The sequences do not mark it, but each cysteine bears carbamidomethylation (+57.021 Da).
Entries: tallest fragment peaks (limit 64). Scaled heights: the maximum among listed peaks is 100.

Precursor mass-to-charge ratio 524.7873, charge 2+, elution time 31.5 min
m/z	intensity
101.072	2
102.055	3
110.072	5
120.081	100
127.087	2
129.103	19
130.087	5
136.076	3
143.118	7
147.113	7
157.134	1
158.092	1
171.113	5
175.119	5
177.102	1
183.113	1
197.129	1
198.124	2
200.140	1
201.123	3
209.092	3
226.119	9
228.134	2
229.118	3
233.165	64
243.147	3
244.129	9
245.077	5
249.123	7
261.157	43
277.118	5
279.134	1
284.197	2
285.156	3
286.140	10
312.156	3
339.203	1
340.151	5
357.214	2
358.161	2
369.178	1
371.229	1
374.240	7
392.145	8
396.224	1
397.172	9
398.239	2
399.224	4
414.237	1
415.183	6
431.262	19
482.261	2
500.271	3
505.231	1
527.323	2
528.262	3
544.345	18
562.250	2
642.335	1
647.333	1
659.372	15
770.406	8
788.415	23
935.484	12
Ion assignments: imm. F (120.08), a2 (233.17), b2 (261.16), b7 (788.42), y4 (431.26), y1-H2O (129.10), y5 (544.35), y6 (659.37), y8 (935.48), internal DLG (286.14), y2-NH3 (244.13), b7-H2O (770.41), internal FED (392.15), y1 (147.11), internal FE-CO (249.12), y3 (374.24), internal LG-CO (143.12), internal EDLG (415.18), internal LG (171.11), internal EDL-H2O (340.15), internal FE (277.12), internal ED (245.08), y1-NH3 (130.09), internal DLGL (399.22), imm. E (102.06), internal DL (229.12), b2-H2O (243.15), internal GLN (285.16), internal DL-CO (201.12), y5-NH3 (527.32), internal LGL (284.20), internal EDL (358.16), internal LN (228.13), internal LGLN (398.24), y3-NH3 (357.21), b4 (505.23), internal LN-CO (200.14), y4-NH3 (414.24)
ID: LFEDLGLNK (99%)
Molecular formula: C48H77N11O15 | Theoretical neutral mass: 1047.5601 Da | Mass error: -0.0 ppm | Backbone bonds with an ion: 8 of 8 | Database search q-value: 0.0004 | Order not fixed by the main ion series: none

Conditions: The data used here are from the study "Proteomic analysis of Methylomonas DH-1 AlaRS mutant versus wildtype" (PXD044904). Organism of origin: Methylomonas sp. The study asks why a single-point mutation (L219M) in alanyl-tRNA synthetase raises lactate tolerance in the methanotroph Methylomonas sp. DH-1. Whole-cell proteomes of strains carrying wild-type AlaRS or AlaRS L219M were compared under normal growth and lactate stress. Experimental condition: strain: DH-1; material: cells; medium: nitrate mineral salts medium with 20% methane. Digestion of the proteins employed trypsin. Instrument and fragmentation method: Q Exactive Plus, HCD.